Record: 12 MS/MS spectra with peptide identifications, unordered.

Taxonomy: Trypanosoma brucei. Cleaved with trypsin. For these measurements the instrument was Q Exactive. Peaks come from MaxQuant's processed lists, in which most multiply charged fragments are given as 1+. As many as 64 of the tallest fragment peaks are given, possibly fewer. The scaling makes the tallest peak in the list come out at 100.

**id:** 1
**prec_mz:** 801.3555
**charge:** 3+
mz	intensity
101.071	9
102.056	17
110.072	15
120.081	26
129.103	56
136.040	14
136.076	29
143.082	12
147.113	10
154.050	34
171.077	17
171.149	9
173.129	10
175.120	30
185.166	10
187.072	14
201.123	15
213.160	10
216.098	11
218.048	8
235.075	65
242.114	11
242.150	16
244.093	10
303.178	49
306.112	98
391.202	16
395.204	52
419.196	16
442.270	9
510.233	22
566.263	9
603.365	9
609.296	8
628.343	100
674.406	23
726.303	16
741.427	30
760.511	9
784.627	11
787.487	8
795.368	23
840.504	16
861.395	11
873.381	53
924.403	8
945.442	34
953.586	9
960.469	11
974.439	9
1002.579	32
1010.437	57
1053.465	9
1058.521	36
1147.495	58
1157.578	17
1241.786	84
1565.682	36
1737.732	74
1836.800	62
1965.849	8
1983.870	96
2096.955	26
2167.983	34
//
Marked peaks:
ion	m/z
y1	175.120
y3	395.204
y4	510.233
y6	726.303
y7	873.381
y8	1010.437
y9	1147.495
y13	1565.682
y15	1737.732
y16	1836.800
y17	1983.870
y18	2096.955
y19	2167.983
b2	235.075
b3	306.112
b4	419.196
b5	566.263
y17-H2O	1965.849
b2-CH4SO	171.077
b3-CH4SO	242.114
a4	391.202
internal SI-CO	173.129
internal SI	201.123
H immonium	110.072
F immonium	120.081
Y immonium	136.076
Leading candidate: SM[Oxidation]ALFVGDSMSIHHFTDDYGR 0.99
Calculated mass: 2401.0467 Da
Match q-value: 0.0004

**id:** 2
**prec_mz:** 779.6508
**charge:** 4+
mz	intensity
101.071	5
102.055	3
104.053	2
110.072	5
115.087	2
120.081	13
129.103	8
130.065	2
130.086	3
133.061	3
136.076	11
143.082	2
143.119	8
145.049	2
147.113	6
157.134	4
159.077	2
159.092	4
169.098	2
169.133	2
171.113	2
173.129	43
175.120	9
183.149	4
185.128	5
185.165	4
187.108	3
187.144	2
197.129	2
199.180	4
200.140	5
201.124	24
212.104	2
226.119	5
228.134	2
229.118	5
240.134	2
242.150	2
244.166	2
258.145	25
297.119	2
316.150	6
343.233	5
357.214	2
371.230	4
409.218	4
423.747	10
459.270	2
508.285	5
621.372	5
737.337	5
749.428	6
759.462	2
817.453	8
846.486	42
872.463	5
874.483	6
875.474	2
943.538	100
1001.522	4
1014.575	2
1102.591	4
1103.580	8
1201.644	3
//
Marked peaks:
ion	m/z
y1	175.120
y3	409.218
y4	508.285
y5	621.372
y6	749.428
y7	846.486
y7²⁺	423.747
y8	943.538
y9	1014.575
b2	201.124
b3	258.145
b4	371.230
b3-H2O	240.134
a2	173.129
a4	343.233
internal AA-CO	115.087
internal AA	143.082
internal GI-CO	143.119
internal AP	169.098
internal GI	171.113
internal VS	187.108
internal PQ	226.119
internal LD	229.118
internal QL	242.150
internal SLD	316.150
internal GIVS	357.214
Q immonium	101.071
H immonium	110.072
F immonium	120.081
Y immonium	136.076
W immonium	159.092
Leading candidate: TVGIVSNTAVYHWSLDTAADAPPQLVFSR 0.90
Calculated mass: 3114.5774 Da
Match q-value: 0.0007

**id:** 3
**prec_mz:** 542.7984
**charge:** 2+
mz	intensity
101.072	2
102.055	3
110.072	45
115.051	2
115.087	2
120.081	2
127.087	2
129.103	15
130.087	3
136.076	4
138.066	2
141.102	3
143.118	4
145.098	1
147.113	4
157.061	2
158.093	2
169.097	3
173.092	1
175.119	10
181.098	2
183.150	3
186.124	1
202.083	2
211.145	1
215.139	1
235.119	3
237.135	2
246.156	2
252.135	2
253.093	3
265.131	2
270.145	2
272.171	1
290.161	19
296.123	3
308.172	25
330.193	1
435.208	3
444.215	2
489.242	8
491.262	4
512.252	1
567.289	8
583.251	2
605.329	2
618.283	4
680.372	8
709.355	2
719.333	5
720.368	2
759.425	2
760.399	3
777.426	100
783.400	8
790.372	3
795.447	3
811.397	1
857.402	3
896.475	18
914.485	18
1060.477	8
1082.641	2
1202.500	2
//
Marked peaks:
ion	m/z
y1	175.119
y4	567.289
y5	680.372
y6	777.426
y7	914.485
b3	308.172
y1-NH3	158.093
y6-NH3	760.399
y7-H2O	896.475
b3-H2O	290.161
a2	143.118
internal PL-CO	183.150
internal PL	211.145
internal HP	235.119
internal VH	237.135
Q immonium	101.072
H immonium	110.072
Y immonium	136.076
Leading candidate: AVHPLYTQR 0.99
Calculated mass: 1083.5825 Da
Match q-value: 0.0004

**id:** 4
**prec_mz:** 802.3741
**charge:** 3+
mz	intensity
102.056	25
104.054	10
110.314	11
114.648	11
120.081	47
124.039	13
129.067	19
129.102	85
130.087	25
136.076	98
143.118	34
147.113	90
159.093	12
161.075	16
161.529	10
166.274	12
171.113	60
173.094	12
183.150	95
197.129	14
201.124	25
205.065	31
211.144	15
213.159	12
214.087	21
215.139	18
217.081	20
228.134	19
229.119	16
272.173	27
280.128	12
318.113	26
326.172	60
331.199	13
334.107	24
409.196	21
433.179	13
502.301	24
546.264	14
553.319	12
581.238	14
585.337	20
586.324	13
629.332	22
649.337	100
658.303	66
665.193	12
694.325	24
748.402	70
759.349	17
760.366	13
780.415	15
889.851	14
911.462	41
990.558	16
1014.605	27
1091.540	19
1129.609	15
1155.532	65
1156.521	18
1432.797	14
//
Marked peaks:
ion	m/z
y1	147.113
y4	502.301
y5	649.337
y6	748.402
y7	911.462
y9	1155.532
b2	205.065
b3	334.107
b4	433.179
b5	546.264
y1-H2O	129.102
y1-NH3	130.087
y5-CH4SO	585.337
y9-CH4SO	1091.540
b6-CH4SO	629.332
b7-CH4SO	760.366
internal DPI	326.172
E immonium	102.056
M immonium	104.054
F immonium	120.081
Y immonium	136.076
Leading candidate: GM[Oxidation]EVLFMTDPIDEYVM[Oxidation]QQVK 0.99
Calculated mass: 2404.1001 Da
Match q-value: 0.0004

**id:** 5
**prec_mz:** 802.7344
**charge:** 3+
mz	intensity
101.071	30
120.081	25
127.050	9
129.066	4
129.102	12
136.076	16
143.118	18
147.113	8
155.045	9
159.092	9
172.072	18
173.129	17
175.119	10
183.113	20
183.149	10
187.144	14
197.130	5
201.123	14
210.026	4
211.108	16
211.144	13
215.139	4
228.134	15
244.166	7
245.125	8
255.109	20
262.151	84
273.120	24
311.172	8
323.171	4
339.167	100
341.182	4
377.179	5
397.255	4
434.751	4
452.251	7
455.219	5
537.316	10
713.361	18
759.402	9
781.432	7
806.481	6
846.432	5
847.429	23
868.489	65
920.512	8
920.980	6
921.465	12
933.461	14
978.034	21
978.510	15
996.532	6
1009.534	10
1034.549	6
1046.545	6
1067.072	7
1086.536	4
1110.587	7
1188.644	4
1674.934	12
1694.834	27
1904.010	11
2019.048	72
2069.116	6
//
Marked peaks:
ion	m/z
y1	147.113
y3	397.255
y8	868.489
y8²⁺	434.751
y11	1110.587
y16²⁺	847.429
b2	211.108
b3	339.167
b4	452.251
b6	713.361
y1-H2O	129.102
a2	183.113
a3	311.172
Q immonium	101.071
F immonium	120.081
Leading candidate: [Gln->pyro-Glu]-QVQLNFPLEDENGAPTTTAHLK 0.90
Calculated mass: 2405.1863 Da
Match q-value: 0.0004

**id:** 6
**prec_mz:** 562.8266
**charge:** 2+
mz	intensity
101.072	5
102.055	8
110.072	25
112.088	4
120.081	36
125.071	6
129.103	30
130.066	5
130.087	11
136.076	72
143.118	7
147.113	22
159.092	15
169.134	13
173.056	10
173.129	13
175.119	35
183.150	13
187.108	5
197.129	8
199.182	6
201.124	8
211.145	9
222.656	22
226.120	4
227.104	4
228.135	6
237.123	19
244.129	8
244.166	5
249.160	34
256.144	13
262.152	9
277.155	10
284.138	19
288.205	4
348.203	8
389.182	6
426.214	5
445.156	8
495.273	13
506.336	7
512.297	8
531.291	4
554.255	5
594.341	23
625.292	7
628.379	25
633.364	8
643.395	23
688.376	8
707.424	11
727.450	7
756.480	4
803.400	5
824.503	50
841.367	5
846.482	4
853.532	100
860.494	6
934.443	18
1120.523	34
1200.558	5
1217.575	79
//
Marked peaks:
ion	m/z
y1	147.113
y4	506.336
y5	643.395
y6	756.480
y7	853.532
b2	173.056
y1-H2O	129.103
y1-NH3	130.087
a3	244.129
internal PLH	348.203
internal PLHF	495.273
internal PLHFV	594.341
internal PLHFVL	707.424
H immonium	110.072
F immonium	120.081
Leading candidate: DGVPLHFVLK 0.99
Calculated mass: 1123.6390 Da
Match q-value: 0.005

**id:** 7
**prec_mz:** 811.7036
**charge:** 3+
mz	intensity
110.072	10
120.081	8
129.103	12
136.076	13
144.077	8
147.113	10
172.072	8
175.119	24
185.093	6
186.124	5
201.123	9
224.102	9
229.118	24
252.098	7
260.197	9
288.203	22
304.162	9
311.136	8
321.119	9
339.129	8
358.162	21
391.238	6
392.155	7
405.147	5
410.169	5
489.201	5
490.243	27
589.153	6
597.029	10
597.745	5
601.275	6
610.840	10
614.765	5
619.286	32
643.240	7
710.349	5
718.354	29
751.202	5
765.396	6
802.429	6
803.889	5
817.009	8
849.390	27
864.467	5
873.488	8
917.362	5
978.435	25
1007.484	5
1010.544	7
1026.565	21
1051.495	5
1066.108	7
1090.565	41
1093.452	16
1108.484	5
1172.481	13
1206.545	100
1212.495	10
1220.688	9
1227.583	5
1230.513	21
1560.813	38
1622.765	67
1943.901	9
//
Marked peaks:
ion	m/z
y1	147.113
y2	260.197
y3	391.238
y6	765.396
y7	864.467
y9	1090.565
b2	172.072
b11²⁺	614.765
y1-H2O	129.103
y9-CH4SO	1026.565
b3-NH3	252.098
b4-NH3	339.129
b5-NH3	410.169
a2	144.077
H immonium	110.072
F immonium	120.081
Leading candidate: NGPSAFQQHM[Oxidation]NDPEVM[Oxidation]NLMLK 0.85
Calculated mass: 2432.0923 Da
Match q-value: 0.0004

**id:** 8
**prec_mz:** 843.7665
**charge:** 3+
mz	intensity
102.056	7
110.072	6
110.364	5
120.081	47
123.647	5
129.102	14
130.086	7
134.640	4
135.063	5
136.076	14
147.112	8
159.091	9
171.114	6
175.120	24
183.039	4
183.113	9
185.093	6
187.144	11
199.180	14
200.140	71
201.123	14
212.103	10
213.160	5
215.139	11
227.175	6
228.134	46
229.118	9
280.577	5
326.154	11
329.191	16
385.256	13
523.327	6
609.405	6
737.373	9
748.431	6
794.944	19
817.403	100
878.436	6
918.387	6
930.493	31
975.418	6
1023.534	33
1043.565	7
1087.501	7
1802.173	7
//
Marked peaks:
ion	m/z
y1	147.112
y7	817.403
y8	930.493
y9	1043.565
b2	228.134
b10	1087.501
y1-H2O	129.102
y1-NH3	130.086
a2	200.140
internal VA	171.114
internal LL-CO	199.180
internal LL	227.175
E immonium	102.056
Leading candidate: NIEDTMNVAVVQTALLGNEEQIK 0.90
Calculated mass: 2528.2792 Da
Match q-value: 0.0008

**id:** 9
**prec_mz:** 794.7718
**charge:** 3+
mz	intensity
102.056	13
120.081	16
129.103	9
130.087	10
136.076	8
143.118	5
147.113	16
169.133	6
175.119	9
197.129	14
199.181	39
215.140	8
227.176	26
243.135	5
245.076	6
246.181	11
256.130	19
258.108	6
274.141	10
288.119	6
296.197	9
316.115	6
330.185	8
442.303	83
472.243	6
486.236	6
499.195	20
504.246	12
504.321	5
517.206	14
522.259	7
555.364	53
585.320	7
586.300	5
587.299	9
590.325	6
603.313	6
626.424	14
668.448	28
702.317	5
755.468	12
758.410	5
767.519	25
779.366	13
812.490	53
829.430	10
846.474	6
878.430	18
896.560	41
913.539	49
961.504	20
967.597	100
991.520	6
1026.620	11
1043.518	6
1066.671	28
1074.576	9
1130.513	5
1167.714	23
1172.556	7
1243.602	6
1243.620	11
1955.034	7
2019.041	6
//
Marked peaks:
ion	m/z
y1	147.113
y2	246.181
y4	442.303
y6	626.424
y7	755.468
y8	812.490
y9	913.539
y10	1026.620
b2	227.176
b6	587.299
b8	829.430
b10	1043.518
b11	1172.556
b12	1243.602
y1-H2O	129.103
y1-NH3	130.087
a2	199.181
internal GEA	258.108
internal TGE	288.119
internal PVV	296.197
internal DEA	316.115
E immonium	102.056
Leading candidate: IIESSGLEVDEALLTGEALPVVK 0.99
Calculated mass: 2381.2941 Da
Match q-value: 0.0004

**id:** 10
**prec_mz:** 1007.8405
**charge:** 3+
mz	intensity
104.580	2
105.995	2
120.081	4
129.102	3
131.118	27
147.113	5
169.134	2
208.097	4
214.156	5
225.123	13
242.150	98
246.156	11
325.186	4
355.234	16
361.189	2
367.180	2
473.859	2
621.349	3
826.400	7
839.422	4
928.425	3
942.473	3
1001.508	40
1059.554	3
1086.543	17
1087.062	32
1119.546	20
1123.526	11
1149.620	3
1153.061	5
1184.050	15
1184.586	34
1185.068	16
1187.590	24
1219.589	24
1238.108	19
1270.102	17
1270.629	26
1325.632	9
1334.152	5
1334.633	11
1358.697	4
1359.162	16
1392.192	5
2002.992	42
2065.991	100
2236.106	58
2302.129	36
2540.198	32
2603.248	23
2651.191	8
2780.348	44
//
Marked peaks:
ion	m/z
y2	246.156
y11	1123.526
y15²⁺	826.400
y17²⁺	928.425
y19	2065.991
y21	2236.106
y23²⁺	1219.589
y24²⁺	1270.102
y25²⁺	1334.152
y26	2780.348
b2	242.150
b3	355.234
y23-CH4SO²⁺	1187.590
y24-CH4SO²⁺	1238.108
y25-NH3²⁺	1325.632
b2-NH3	225.123
b11-NH3	1149.620
a2	214.156
F immonium	120.081
Leading candidate: LQLQTAMGLPLGFRQEDISM[Oxidation]SGASVEAR 0.90
Calculated mass: 3020.5059 Da
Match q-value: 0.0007

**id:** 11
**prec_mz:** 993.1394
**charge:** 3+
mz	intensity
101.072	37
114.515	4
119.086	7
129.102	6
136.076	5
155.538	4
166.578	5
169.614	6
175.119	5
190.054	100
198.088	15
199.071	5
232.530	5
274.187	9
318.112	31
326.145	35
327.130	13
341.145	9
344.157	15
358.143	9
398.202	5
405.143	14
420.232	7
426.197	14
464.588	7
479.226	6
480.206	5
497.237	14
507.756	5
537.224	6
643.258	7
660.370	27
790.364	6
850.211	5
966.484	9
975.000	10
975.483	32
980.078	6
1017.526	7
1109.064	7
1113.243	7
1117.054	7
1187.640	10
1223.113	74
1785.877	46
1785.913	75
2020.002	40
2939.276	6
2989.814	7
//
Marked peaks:
ion	m/z
y1	175.119
y2	274.187
y6	660.370
y9	1017.526
y11	1187.640
y16	1785.913
y17²⁺	975.000
y18	2020.002
y20²⁺	1117.054
y22²⁺	1223.113
b1	190.054
b2	318.112
b3	405.143
y17-NH3²⁺	966.484
b3-CH4SO	341.145
internal QSQ-H2O	326.145
internal PDN	327.130
internal QSQ	344.157
internal PME	358.143
internal PDNV	426.197
internal PDNVA	497.237
Q immonium	101.072
Y immonium	136.076
Leading candidate: [Acetyl]-M[Oxidation]QSQPDNVAYPMELQAVNKDGTVEVR 0.99
Calculated mass: 2976.3957 Da
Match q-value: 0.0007

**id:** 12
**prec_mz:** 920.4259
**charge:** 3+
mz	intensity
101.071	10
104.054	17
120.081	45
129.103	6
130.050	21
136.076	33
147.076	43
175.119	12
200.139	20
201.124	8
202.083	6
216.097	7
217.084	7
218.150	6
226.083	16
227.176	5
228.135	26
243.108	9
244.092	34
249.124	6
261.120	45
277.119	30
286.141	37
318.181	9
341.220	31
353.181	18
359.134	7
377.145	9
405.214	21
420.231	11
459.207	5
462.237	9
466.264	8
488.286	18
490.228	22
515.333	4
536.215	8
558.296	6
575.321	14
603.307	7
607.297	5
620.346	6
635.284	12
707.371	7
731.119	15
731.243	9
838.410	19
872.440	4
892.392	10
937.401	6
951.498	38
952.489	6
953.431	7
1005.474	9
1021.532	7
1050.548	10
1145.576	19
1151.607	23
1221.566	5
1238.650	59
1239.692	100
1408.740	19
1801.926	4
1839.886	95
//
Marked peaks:
ion	m/z
y1	147.076
y2	261.120
b2	277.119
b4	536.215
b5	635.284
b7	892.392
b8	1005.474
b10	1221.566
y1-NH3	130.050
y2-H2O	243.108
y2-NH3	244.092
a2	249.124
internal ELTD	459.207
Q immonium	101.071
M immonium	104.054
F immonium	120.081
Y immonium	136.076
Leading candidate: FEMQVQELTDIATQLNQSQYMNQ 0.90
Calculated mass: 2758.2578 Da
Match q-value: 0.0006